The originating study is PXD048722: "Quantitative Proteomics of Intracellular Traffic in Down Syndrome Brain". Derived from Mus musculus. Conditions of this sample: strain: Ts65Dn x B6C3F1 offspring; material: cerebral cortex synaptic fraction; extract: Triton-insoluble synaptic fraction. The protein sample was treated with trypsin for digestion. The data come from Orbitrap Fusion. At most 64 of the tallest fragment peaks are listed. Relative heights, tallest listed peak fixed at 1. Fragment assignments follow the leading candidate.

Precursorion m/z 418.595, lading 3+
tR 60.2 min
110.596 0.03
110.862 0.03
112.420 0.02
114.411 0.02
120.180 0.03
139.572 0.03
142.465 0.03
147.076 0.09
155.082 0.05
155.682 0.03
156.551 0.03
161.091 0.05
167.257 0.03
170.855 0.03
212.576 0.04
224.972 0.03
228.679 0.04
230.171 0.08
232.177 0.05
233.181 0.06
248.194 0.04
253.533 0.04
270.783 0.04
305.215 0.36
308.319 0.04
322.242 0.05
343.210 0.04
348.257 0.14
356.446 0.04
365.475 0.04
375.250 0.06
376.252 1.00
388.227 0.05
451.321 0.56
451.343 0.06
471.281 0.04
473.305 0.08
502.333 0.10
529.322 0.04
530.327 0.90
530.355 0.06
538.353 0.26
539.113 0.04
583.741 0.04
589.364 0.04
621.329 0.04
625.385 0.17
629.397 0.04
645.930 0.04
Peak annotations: 451.321 y1 +K(tmtpro), 538.353 y2 +S, 625.385 y3 +S, 376.252 b1 +(tmtpro)-A, 473.305 b2 +P, 530.327 b3 +G, 629.397 b4 +V, 348.257 a1, 502.333 a3, 155.082 PG internal, 305.215 tag ion
Putative IDs:
1. (tmtpro)-APGVSSK(tmtpro), 0.98
Molecular formula: C43[13C]14H98N10[15N]4O16 | Theoretical neutral mass: 1252.7636 Da | Matched intensity: 70% | Cleavages seen: 6 of 6 | Protein match: Cytoskeleton-associated protein 5 (Ckap5, A2AGT5) | Protein's organism: Mus musculus | Stretches of unproven order: none